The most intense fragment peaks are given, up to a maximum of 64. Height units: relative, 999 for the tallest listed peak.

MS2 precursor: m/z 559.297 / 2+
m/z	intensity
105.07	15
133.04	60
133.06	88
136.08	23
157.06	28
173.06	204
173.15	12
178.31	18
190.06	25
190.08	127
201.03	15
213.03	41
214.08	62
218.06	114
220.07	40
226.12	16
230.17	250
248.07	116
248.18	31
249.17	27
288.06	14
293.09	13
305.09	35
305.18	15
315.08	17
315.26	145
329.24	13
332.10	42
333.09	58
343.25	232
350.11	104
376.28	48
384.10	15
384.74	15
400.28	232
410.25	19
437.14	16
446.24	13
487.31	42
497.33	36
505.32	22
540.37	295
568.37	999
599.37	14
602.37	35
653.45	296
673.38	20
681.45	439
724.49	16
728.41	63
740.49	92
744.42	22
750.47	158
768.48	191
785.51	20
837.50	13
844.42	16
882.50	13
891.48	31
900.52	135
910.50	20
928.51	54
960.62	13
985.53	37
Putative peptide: [TMT6plex]-IGPALSC[Carbamidomethyl]GN [50%]; else [TMT6plex]-LGPALSC[Carbamidomethyl]GN [50%]
The I/L forms fit the peaks equally well.
Peak identities for the leading candidate: 568.37 [b4]; 681.45 [b5]; 653.45 [a5]; 540.37 [a4]; 230.17 [intact tag]; 343.25 [b1]; 400.28 [b2]; 173.06 [y2-NH3]; 768.48 [b6]; 750.47 [b6-H2O]; 315.26 [a1]; 900.52 [a7]; 190.08 [y2]; 248.07 [int. SC[Carbamidomethyl]]; 218.06 [int. C[Carbamidomethyl]G]; 350.11 [y3]; 740.49 [a6]; 133.06 [y1]; 133.04 [imm(C(cam))]; 333.09 [y3-NH3]; 928.51 [b7]; 332.10 [y3-H2O]; 220.07 [int. SC[Carbamidomethyl]-CO]; 985.53 [b8]; 497.33 [b3]; 305.09 [int. SC[Carbamidomethyl]G]; 190.06 [int. C[Carbamidomethyl]G-CO]; 910.50 [b7-H2O]; 226.12 [int. GPA]; 437.14 [y4]

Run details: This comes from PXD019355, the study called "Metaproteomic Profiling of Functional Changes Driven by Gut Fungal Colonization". Sample: Mus musculus. Digested with trypsin. Mass spectrometer Orbitrap Fusion Lumos, fragmentation HCD.